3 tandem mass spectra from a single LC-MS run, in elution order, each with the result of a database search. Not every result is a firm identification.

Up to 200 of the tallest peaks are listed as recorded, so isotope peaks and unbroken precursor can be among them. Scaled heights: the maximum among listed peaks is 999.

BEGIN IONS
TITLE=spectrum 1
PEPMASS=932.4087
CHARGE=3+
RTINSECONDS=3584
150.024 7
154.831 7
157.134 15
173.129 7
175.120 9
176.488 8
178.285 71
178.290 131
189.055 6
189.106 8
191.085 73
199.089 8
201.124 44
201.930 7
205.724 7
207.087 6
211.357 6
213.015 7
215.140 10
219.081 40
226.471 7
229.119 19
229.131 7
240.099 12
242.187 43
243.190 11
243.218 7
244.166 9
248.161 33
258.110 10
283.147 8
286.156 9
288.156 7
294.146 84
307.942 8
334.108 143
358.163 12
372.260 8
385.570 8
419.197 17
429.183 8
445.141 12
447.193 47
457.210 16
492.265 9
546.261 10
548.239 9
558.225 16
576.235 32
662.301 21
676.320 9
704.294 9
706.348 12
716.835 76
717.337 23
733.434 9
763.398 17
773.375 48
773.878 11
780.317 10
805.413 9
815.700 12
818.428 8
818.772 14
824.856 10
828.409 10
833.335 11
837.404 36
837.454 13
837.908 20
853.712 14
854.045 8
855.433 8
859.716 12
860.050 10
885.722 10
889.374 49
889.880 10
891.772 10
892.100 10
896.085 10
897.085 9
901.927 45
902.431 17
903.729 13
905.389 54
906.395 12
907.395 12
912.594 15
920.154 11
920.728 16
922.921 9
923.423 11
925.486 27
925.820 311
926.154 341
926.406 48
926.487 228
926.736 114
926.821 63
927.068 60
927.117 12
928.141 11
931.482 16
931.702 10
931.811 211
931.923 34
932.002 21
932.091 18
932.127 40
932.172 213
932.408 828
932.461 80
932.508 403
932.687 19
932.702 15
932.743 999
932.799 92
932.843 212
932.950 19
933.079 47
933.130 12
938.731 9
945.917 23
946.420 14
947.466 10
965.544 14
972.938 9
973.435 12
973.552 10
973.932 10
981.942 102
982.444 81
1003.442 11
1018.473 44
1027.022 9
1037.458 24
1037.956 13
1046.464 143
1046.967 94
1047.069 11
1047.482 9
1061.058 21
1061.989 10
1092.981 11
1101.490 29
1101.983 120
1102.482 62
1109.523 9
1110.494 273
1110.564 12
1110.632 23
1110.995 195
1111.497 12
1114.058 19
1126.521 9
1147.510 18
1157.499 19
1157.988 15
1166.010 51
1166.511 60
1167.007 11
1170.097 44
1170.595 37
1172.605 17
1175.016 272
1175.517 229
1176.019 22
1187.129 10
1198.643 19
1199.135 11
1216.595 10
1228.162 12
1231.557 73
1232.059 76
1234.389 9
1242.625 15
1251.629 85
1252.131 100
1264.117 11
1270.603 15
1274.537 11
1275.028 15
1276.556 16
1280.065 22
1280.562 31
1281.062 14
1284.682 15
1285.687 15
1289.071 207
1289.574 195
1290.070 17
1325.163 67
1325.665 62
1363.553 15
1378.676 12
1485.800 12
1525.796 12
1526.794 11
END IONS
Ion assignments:
248.161  y2 +TK
189.106  y3++ +E
662.301  y6 +TN(-17.03)S
905.389  y8 +NE
1018.473  y9 +L
1147.510  y10 +E
1276.556  y11 +E
716.835  y12++ +R
773.375  y13++ +L
837.404  y14++ +Q
901.927  y15++ +E
981.942  y16++ +C(+57.02)
1046.464  y17++ +E
1110.494  y18++ +Q
1175.016  y19++ +E
1231.557  y20++ +L
1289.071  y21++ +D
859.716  y21+++
219.081  b2 +SM
334.108  b3 +D
447.193  b4 +L
576.235  b5 +E
704.294  b6 +Q
833.335  b7 +E
1363.553  b11
824.856  b13++ +RE
889.374  b14++ +E
945.917  b15++ +L
1274.537  b21++
972.938  y16-H2O++
1037.458  y17-H2O++
1101.490  y18-H2O++
1101.983  y18-NH3++
1166.010  y19-H2O++
1280.065  y21-H2O++
429.183  b4-H2O
558.225  b5-H2O
191.085  a2
419.197  a4
548.239  a5
926.406  precursor-H2O+++
926.736  precursor-NH3+++
932.408  precursor+++
201.124  int(DL-CO)
229.119  int(DL)
240.099  int(EQ-H2O)
258.110  int(EQ)
358.163  int(DLE)
717.337  y12++ 13C
773.878  y13++ 13C
837.908  y14++ 13C
860.050  y21+++ 13C
889.880  b14++ 13C
902.431  y15++ 13C
906.395  y8 13C
907.395  y8 13C2
927.068  precursor-NH3+++ 13C
946.420  b15++ 13C
973.435  y16-H2O++ 13C
973.932  y16-H2O++ 13C2
982.444  y16++ 13C
1037.956  y17-H2O++ 13C
1046.967  y17++ 13C
1102.482  y18-NH3++ 13C
1110.995  y18++ 13C
1111.497  y18++ 13C2
1166.511  y19-H2O++ 13C
1167.007  y19-H2O++ 13C2
1175.517  y19++ 13C
1176.019  y19++ 13C2
1232.059  y20++ 13C
1275.028  b21++ 13C
1280.562  y21-H2O++ 13C
1281.062  y21-H2O++ 13C2
1289.574  y21++ 13C
1290.070  y21++ 13C2
Ranking:
1. SMDLEQEC(+57.02)EQLREELNETN(-17.03)SETK	0.60
2. SMDLEQEC(+57.02)EQLREELN(-17.03)ETNSETK	0.10
Neutral mass: 2794.204 Da

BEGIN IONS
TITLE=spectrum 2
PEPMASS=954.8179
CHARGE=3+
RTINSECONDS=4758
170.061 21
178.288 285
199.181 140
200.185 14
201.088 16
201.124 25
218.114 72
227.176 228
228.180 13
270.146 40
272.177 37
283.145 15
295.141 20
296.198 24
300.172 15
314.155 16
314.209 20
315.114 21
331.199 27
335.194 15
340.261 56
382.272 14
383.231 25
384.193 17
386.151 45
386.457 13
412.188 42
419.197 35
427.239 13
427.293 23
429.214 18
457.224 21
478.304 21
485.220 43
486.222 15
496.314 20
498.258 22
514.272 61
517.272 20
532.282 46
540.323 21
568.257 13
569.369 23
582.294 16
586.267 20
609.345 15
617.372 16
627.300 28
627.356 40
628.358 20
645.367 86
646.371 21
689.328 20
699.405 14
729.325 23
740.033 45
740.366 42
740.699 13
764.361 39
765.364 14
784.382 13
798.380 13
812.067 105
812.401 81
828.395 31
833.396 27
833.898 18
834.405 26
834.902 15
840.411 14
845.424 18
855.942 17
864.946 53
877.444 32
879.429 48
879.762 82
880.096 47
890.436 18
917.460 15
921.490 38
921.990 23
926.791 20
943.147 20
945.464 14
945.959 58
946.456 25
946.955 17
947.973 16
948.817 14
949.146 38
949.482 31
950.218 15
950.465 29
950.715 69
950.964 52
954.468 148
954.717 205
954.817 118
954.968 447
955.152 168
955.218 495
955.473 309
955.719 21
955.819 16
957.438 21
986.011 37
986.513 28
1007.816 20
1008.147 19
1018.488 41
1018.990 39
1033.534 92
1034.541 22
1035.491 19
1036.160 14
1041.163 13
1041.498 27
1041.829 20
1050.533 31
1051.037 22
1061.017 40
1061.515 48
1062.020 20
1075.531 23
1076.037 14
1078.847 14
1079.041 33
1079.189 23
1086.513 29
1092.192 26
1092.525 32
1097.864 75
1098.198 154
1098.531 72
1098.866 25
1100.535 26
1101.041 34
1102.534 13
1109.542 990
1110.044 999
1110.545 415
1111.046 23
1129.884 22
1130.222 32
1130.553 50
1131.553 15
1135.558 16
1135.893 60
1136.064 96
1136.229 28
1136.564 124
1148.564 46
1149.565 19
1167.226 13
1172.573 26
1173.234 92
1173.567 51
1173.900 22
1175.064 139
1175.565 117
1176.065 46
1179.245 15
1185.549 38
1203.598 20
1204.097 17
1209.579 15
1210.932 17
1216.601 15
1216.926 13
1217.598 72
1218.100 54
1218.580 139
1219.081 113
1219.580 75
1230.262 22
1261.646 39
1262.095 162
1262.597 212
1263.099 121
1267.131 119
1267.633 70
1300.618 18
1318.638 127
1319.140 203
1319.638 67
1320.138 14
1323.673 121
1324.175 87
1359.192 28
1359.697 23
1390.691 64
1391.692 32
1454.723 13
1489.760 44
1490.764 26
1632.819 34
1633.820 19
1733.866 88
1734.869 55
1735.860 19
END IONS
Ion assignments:
335.194  y3 +STK
498.258  y4 +Y
627.300  y5 +E
314.155  y5++
764.361  y6 +H
877.444  y7 +L
1033.534  y9 +GV
517.272  y9++
1148.564  y10 +D
1261.646  y11 +I
1390.691  y12 +E
1489.760  y13 +V
1632.819  y14 +E(+14.02)
1733.866  y15 +T
1061.017  y19++
1109.542  y20++ +P
1175.064  y21++ +M
1218.580  y22++ +S
1262.095  y23++ +S
1318.638  y24++ +L
879.429  y24+++
227.176  b2 +IL
340.261  b3 +L
427.293  b4 +S
645.367  b6 +SM
1100.535  y20-H2O++
1209.579  y22-H2O++
496.314  b5-H2O
627.356  b6-H2O
199.181  a2
617.372  a6
948.817  precursor-H2O+++
949.146  precursor-NH3+++
954.817  precursor+++
201.124  int(LS)
296.198  int(LLS-H2O)
314.209  int(LLS)
315.114  int(PGC(+57.02))
386.151  int(PGC(+57.02)A)
419.197  int(LSSM)
485.220  int(PGC(+57.02)AV)
586.267  int(PGC(+57.02)AVT)
200.185  a2 13C
228.180  b2 13C
486.222  int(PGC(+57.02)AV) 13C
628.358  b6-H2O 13C
646.371  b6 13C
765.364  y6 13C
879.762  y24+++ 13C
880.096  y24+++ 13C2
949.482  precursor-NH3+++ 13C
955.152  precursor+++ 13C
1034.541  y9 13C
1061.515  y19++ 13C
1062.020  y19++ 13C2
1101.041  y20-H2O++ 13C
1110.044  y20++ 13C
1110.545  y20++ 13C2
1111.046  y20++ 13C3
1149.565  y10 13C
1175.565  y21++ 13C
1176.065  y21++ 13C2
1219.081  y22++ 13C
1219.580  y22++ 13C2
1262.597  y23++ 13C
1263.099  y23++ 13C2
1319.140  y24++ 13C
1319.638  y24++ 13C2
1320.138  y24++ 13C3
1391.692  y12 13C
1490.764  y13 13C
1633.820  y14 13C
1734.869  y15 13C
1735.860  y15 13C2
Ranking:
1. ILLSSMPGC(+57.02)AVTE(+14.02)VEIDGVLHEYSTK	0.90
PTMs: carbamidomethylation on C9 and methylation on E13 | Explained intensity: 52% | Backbone bonds with an ion: 18 of 25 | Species: Escherichia coli | Neutral mass: 2861.432 Da

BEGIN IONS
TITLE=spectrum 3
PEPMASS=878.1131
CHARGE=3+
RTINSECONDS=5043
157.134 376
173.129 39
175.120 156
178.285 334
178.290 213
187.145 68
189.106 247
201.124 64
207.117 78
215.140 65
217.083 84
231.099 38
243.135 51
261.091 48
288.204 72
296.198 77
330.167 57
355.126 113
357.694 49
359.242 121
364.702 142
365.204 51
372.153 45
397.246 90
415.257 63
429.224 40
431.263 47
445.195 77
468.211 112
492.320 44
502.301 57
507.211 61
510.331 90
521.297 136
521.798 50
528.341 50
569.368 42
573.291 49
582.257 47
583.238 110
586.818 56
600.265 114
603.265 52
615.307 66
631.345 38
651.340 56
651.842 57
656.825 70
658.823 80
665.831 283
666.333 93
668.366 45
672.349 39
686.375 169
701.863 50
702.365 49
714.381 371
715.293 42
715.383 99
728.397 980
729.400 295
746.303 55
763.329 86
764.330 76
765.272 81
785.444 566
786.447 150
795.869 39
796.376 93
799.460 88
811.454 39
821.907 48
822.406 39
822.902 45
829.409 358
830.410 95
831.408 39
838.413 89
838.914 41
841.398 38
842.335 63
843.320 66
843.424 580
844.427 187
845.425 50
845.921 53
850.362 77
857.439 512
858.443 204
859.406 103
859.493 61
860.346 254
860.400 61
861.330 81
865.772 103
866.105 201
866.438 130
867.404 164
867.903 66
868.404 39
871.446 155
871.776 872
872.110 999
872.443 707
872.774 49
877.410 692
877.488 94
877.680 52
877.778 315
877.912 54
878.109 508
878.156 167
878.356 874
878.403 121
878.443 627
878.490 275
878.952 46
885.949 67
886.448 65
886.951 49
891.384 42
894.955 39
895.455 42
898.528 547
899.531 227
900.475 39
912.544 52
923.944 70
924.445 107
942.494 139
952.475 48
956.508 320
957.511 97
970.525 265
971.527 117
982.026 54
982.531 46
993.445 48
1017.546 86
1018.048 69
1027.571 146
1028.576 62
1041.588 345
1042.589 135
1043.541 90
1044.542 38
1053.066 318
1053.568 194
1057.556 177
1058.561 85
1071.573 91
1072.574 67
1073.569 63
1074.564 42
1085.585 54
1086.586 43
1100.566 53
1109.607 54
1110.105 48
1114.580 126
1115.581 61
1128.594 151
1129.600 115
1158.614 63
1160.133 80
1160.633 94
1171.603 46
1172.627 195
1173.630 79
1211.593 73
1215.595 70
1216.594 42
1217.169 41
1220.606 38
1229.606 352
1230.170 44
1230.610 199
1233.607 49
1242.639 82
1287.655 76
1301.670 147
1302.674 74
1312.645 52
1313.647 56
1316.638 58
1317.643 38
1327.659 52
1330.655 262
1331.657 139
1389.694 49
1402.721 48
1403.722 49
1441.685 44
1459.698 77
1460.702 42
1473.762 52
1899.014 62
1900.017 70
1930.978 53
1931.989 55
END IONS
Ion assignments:
175.120  y1 +R
288.204  y2 +I
359.242  y3 +A
502.301  y4 +E(+14.02)
631.345  y5 +E
728.397  y6 +P
364.702  y6++
843.424  y7 +D
956.508  y8 +I
1057.556  y9 +T
1114.580  y10 +G
924.445  y16++
844.427  y22+++
217.083  b2 +TD
330.167  b3 +L
445.195  b4 +D
573.291  b5 +K
686.375  b6 +L
785.444  b7 +V
898.528  b8 +I
1027.571  b9 +E
1229.606  b22++
1211.593  y11-NH3
1312.645  y12-NH3
656.825  y12-NH3++
1441.685  y13-NH3
668.366  b6-H2O
1220.606  b22-H2O++
878.109  precursor+++
365.204  y6++ 13C
729.400  y6 13C
786.447  b7 13C
899.531  b8 13C
957.511  y8 13C
1028.576  b9 13C
1058.561  y9 13C
1115.581  y10 13C
1313.647  y12-NH3 13C
Ranking:
1. TDLDKLVIEM(+15.99)ETNGTIDPEE(+14.02)AIR	0.85
PTMs: oxidation on M10 and methylation on E20 | Explained intensity: 26% | Backbone bonds with an ion: 19 of 22 | Species: Escherichia coli | Neutral mass: 2631.317 Da

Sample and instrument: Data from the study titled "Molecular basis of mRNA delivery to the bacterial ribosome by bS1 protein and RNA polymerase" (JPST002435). Sample species: Escherichia coli. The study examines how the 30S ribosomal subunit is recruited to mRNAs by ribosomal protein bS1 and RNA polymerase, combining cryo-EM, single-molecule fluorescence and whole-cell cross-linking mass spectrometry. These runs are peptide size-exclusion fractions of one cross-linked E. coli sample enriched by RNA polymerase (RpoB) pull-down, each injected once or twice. Conditions of this sample: fraction: peptide SEC fraction 7. The protease used was trypsin. Run on Orbitrap Fusion Lumos, fragmented with HCD.